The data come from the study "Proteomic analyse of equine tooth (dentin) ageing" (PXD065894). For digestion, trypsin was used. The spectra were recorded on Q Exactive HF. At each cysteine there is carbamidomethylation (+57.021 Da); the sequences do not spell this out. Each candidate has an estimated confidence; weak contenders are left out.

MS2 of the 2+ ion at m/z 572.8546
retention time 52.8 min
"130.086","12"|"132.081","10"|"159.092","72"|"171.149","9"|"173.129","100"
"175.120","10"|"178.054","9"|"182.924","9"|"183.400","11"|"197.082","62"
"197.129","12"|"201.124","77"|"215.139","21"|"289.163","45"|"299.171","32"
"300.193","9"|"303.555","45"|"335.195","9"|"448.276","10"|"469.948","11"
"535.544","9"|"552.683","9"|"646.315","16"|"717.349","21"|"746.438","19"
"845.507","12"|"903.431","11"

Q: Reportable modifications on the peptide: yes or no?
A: No modifications to list.

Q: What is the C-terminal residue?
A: Lysine, written K.

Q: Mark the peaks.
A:
y3 +STK: 335.195
y4 +I: 448.276
y7 +GLQ: 746.438
y8 +V: 845.507
b2 +SL: 201.124
b3 +V: 300.193
y1-NH3: 130.086
a2: 173.129
int(GLQ): 299.171

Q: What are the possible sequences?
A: SLVVGLQISTK (99%)

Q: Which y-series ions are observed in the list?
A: y3, y4, y7 and y8.

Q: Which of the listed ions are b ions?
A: b2 and b3.

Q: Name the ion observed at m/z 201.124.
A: What appears at m/z 201.124 is b2, namely the first 2 residues (SL), charge 1+.